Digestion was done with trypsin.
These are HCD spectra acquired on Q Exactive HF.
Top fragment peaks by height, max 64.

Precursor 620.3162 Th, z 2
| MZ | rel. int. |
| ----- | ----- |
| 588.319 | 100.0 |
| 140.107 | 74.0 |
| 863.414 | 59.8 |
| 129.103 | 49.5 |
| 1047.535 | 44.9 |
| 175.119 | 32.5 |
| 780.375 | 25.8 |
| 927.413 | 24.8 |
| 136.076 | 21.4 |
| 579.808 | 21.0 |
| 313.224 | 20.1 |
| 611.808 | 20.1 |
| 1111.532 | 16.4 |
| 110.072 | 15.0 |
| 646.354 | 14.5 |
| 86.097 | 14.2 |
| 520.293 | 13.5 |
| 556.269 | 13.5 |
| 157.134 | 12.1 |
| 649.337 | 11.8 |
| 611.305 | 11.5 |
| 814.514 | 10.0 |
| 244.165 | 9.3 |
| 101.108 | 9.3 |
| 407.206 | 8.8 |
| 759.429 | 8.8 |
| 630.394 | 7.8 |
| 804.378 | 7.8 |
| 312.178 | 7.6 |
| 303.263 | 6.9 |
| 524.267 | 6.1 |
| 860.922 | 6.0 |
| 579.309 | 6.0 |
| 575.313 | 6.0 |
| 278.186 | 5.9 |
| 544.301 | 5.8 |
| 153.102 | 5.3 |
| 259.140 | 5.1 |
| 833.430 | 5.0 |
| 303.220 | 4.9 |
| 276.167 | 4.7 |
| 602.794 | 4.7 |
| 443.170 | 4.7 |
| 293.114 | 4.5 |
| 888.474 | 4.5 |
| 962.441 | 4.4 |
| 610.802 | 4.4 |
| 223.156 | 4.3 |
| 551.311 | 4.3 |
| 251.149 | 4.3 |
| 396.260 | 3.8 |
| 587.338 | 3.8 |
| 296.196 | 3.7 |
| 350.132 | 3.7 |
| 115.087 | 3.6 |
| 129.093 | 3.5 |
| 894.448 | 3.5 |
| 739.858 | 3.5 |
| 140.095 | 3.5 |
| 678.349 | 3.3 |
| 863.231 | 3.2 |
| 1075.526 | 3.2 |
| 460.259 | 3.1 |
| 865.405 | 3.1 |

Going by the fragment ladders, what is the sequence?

Taking the precursor at m/z 620.3162 with its charge of 2+, we get a neutral mass of 1238.618 Da.

From a start of water plus a proton (19.018), the y ions read from the C-terminal end:
y1 175.119: +156.101 = R
y2 276.167: +101.048 = T
y3 407.206: +131.039 = M
y4 520.293: +113.087 = L/I
y5 649.337: +129.044 = E
y6 780.375: +131.038 = M
y7 927.413: +147.038 = M(+15.99)
y 1111.532: +184.119 = possibly A + L/I
What remains between the final y ion and the whole peptide (MH+)? 128.09 = K

b series read N-terminus first; origin at a proton (1.007):
b2 313.224: +312.217 = tentatively R + R
b3 460.259: +147.035 = M(+15.99)
b 833.430: +373.171 = an unassigned stretch
Last b ion to MH+ minus water: 388.18 = an unassigned stretch

These steps get as far as K[gap 184.119]M[+15.9949]MELMTR, leaving the gaps open. Any L could be I.

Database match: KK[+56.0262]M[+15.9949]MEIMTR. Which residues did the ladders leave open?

K[+56.0262] weighs 184.121, for the gap of 184.119.
Its calculated mass is 1238.619 Da, and the precursor gives 1238.618.

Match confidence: probable, 90%
Matched peaks: 86.097 [immonium L/I], 101.108 [a1], 175.119 [y1], 259.140 [y2-NH3], 276.167 [y2], 296.196 [b2-NH3], 313.224 [b2], 396.260 [b3-CH4SO], 407.206 [y3], 460.259 [b3], 520.293 [y4], 524.267 [y8-CH4SO(2+)], 556.269 [y8(2+)], 588.319 [precursor-CH4SO(2+)], 611.808 [precursor-NH3(2+)], 649.337 [y5], 780.375 [y6], 833.430 [b6], 863.414 [y7-CH4SO], 927.413 [y7], 1047.535 [y8-CH4SO], 1111.532 [y8]